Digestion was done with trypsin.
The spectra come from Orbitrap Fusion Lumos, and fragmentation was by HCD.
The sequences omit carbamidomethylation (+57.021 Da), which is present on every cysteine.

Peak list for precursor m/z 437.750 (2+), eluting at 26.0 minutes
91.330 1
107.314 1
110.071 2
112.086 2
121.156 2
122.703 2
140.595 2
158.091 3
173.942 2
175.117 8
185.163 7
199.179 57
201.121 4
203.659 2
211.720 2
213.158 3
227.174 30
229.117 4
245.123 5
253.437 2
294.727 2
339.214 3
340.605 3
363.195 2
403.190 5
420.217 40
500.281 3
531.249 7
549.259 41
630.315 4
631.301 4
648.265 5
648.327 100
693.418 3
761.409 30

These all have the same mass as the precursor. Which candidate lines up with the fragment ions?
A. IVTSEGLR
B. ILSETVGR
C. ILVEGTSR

C
The b and y ion matches total 3 for A, 4 for B and 7 for C.

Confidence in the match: confident
Assigned peaks: 112.09 -> imm. R-NH3; 158.09 -> y1-NH3+; 175.12 -> y1+; 185.16 -> LV-CO internal; 199.18 -> a2+; 201.12 -> VE-CO internal; 213.16 -> LV internal; 227.17 -> b2+; 229.12 -> VE internal; 245.12 -> y2-NH3+; 363.20 -> y3+; 403.19 -> y4-NH3+; 420.22 -> y4+; 531.25 -> y5-H2O+; 549.26 -> y5+; 630.32 -> y6-H2O+; 631.30 -> y6-NH3+; 648.33 -> y6+; 761.41 -> y7+